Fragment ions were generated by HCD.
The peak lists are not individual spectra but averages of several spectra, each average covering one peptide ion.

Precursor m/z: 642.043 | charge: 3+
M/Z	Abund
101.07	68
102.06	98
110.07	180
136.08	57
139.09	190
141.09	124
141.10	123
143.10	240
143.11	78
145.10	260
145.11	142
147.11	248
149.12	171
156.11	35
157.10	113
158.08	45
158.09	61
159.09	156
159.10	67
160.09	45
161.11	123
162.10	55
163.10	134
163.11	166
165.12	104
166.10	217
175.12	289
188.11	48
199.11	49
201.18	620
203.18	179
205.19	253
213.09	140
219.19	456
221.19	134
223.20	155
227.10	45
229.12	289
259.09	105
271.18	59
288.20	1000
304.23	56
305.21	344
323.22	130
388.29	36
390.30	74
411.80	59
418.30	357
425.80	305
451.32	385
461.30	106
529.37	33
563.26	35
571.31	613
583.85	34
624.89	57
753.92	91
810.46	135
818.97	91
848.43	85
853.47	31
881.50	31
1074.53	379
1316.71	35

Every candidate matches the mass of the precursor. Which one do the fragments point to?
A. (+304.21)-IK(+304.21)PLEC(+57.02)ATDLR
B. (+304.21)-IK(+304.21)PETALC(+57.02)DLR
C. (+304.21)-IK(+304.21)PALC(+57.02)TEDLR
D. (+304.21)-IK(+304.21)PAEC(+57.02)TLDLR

Best fit: B

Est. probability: 0.99
Assigned peaks:
m/z 288.20: y2
m/z 1074.53: y9
m/z 418.30: b1
m/z 305.21: intact tag
m/z 425.80: b2^2+
m/z 175.12: y1
m/z 810.46: b9-17^2+
m/z 102.06: Imm-E
m/z 753.92: y10^2+
m/z 818.97: b9^2+
m/z 848.43: y7
m/z 390.30: a1
m/z 158.09: y1-17
m/z 271.18: y2-17
m/z 624.89: b6^2+
m/z 563.26: y4